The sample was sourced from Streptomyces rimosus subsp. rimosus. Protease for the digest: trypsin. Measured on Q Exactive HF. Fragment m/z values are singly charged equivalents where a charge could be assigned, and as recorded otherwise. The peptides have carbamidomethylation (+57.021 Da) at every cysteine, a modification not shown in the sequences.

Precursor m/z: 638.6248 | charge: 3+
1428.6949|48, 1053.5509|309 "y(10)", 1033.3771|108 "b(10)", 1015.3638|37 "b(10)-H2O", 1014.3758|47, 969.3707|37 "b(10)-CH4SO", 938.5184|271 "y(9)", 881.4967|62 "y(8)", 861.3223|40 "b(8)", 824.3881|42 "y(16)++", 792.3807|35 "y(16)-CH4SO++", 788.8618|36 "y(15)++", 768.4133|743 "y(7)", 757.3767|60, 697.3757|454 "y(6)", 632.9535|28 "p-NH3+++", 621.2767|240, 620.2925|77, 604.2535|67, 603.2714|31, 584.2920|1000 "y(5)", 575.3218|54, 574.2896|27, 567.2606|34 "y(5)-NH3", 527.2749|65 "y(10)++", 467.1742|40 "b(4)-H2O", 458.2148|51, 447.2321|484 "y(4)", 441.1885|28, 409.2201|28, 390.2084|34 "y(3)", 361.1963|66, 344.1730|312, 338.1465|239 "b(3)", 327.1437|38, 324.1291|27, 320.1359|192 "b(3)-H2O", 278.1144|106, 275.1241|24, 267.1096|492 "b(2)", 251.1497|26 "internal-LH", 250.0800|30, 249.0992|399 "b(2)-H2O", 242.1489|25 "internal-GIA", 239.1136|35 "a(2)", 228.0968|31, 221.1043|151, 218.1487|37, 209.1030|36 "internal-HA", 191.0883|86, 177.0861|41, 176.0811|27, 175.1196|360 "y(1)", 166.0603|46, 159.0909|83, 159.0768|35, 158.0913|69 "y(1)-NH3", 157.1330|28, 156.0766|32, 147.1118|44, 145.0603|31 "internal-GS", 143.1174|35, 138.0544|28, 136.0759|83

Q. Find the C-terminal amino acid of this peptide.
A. R, that is, arginine.

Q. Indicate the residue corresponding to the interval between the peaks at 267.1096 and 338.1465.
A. Peak-to-peak difference 71.0369; matches alanine (A), residue mass 71.0371.

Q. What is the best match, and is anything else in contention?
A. EHAM[+15.9949]GSTMN[+0.9840]GIALHGNTR
Probability: 85%
Runners-up: EHAMGSTM[+15.9949]N[+0.9840]GIALHGNTR, probability 10%
Localization is not certain.

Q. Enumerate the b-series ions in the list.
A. b2, b3, b8 and b10.